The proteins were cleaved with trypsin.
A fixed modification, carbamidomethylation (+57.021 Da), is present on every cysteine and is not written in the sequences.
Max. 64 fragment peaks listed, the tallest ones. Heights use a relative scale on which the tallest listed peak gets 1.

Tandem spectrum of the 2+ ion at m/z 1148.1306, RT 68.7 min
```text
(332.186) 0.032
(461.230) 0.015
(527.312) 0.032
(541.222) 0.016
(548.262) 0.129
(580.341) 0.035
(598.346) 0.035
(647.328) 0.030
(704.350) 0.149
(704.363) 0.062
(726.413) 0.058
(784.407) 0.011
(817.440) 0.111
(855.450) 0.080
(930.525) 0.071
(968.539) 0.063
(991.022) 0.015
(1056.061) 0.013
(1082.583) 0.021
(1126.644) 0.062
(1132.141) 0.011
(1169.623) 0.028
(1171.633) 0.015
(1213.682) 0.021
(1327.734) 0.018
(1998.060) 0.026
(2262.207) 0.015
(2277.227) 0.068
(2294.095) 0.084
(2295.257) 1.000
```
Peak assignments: y4 (332.186), y5 +E (461.230), y6 +S (548.262), y7 +V (647.328), y8 +G (704.363), y9 +L (817.440), y10 +I (930.525), y12 +PV (1126.644), y13 +S (1213.682), y14 +N (1327.734), y20 (1998.060), y21++ +L (1056.061), b5 (527.312), b6 +A (598.346), b7 +Q (726.413), b8 +E (855.450), b9 +L (968.539), b10 +N (1082.583), b11 +S (1169.623), y20-NH3++ (991.022), b6-H2O (580.341), parent (2295.257)
Plausible peptides:
1. AILQTAQELNSPVILGVSEGAGK, probability 99%
Modified residues: none | Chemical formula: C100H171N27O34 | Error: -0.7 ppm | Matched intensity: 84% | Order taken from the database: A1-I2, Q4-T5, P12-V13, G20-K23